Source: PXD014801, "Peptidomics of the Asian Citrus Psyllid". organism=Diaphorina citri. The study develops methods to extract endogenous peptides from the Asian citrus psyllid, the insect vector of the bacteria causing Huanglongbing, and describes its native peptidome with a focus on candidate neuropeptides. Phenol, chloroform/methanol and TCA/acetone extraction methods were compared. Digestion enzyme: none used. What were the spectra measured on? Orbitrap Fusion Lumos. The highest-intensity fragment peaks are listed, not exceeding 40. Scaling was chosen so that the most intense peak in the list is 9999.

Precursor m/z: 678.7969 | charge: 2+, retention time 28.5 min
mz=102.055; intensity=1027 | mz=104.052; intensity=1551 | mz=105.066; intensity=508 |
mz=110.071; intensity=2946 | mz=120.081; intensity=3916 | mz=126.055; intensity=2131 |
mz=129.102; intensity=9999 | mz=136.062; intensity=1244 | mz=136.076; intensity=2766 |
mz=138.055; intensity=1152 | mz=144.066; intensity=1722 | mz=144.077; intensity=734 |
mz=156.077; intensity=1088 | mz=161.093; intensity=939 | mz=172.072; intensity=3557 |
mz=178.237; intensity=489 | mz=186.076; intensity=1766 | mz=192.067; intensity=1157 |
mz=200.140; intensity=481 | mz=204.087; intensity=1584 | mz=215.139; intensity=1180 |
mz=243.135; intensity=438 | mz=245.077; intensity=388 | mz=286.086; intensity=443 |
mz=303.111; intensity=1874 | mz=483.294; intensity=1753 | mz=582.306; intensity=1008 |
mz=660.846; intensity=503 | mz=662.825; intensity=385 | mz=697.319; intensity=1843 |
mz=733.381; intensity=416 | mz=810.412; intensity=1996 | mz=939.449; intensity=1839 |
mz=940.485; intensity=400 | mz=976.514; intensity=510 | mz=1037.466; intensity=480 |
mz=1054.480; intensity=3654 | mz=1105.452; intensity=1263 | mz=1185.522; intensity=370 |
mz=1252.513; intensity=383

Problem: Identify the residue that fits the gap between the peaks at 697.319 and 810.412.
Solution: The step is 113.093; leucine or isoleucine (L/I) has residue mass 113.084 and matches it.

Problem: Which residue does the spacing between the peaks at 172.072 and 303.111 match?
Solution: Spacing 131.039 -> methionine (M), residue mass 131.040.

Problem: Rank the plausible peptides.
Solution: NGMDEIDRSSFS-[Amidated]
Confidence in the match: 99%
Alternatives: none close

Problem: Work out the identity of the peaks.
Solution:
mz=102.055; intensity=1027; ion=immonium E | mz=104.052; intensity=1551; ion=immonium M | mz=105.066; intensity=508; ion=y1 |
mz=110.071; intensity=2946; ion=? | mz=120.081; intensity=3916; ion=immonium F | mz=126.055; intensity=2131; ion=? |
mz=129.102; intensity=9999; ion=? | mz=136.062; intensity=1244; ion=? | mz=136.076; intensity=2766; ion=? |
mz=138.055; intensity=1152; ion=? | mz=144.066; intensity=1722; ion=? | mz=144.077; intensity=734; ion=a2 |
mz=156.077; intensity=1088; ion=? | mz=161.093; intensity=939; ion=? | mz=172.072; intensity=3557; ion=b2 |
mz=178.237; intensity=489; ion=? | mz=186.076; intensity=1766; ion=? | mz=192.067; intensity=1157; ion=? |
mz=200.140; intensity=481; ion=? | mz=204.087; intensity=1584; ion=? | mz=215.139; intensity=1180; ion=EI-CO internal |
mz=243.135; intensity=438; ion=EI internal | mz=245.077; intensity=388; ion=DE internal | mz=286.086; intensity=443; ion=b3-NH3 |
mz=303.111; intensity=1874; ion=b3 | mz=483.294; intensity=1753; ion=? | mz=582.306; intensity=1008; ion=y5 |
mz=660.846; intensity=503; ion=? | mz=662.825; intensity=385; ion=? | mz=697.319; intensity=1843; ion=y6 |
mz=733.381; intensity=416; ion=? | mz=810.412; intensity=1996; ion=y7 | mz=939.449; intensity=1839; ion=y8 |
mz=940.485; intensity=400; ion=? | mz=976.514; intensity=510; ion=? | mz=1037.466; intensity=480; ion=y9-NH3 |
mz=1054.480; intensity=3654; ion=y9 | mz=1105.452; intensity=1263; ion=b10 | mz=1185.522; intensity=370; ion=y10 |
mz=1252.513; intensity=383; ion=b11